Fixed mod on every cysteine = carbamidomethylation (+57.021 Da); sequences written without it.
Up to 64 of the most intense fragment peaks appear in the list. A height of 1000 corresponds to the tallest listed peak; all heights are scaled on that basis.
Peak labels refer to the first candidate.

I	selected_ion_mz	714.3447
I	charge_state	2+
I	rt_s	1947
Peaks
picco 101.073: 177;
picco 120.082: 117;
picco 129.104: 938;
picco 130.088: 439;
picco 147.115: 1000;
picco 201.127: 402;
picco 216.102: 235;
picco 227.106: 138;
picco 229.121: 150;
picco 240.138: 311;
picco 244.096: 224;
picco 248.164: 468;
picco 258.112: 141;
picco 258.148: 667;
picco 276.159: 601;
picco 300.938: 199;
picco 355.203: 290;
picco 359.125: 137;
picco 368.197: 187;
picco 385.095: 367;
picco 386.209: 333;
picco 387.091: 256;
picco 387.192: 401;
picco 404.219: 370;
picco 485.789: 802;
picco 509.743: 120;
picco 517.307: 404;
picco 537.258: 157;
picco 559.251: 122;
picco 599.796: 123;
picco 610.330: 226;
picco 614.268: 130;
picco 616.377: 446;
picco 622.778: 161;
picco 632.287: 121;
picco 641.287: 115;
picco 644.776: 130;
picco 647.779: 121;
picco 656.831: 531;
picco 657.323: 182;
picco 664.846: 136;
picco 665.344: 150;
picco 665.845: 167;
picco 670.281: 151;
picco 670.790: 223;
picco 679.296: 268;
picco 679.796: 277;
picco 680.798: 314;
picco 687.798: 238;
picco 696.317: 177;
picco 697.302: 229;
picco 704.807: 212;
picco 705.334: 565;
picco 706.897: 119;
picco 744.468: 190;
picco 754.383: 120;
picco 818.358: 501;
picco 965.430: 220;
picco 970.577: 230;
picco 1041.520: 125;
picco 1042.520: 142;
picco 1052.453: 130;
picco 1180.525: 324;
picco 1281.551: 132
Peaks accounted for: 147.12 = y1 +K | 248.16 = y2 +T | 610.33 = y5 +FSQ | 656.83 = y11^2 | 818.36 = b7 | 965.43 = b8 +F | 1052.45 = b9 +S | 1180.53 = b10 +Q | 641.29 = b11^2 +T | 129.10 = y1-H2O | 130.09 = y1-NH3 | 368.20 = b3-NH3 | 632.29 = b11-H2O^2 | 705.33 = precursor-H2O^2 | 101.07 = Imm-Q | 120.08 = Imm-F
Possible peptides:
  DRLTGCDFSQTK - fairly high
PTMs: only the fixed ones
Calculated monoisotopic mass: 1426.6511 Da
Precursor mass error: +16.6 ppm
Share of listed intensity explained: 34%
Bonds covered: 6 of 11
Measured neutral mass: 1426.675 Da
Order not fixed by the main ion series: R2-D7

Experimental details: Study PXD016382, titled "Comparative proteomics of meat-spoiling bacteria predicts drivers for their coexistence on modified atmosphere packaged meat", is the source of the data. The digestion used trypsin. Which instrument and fragmentation? Q Exactive HF-X and HCD.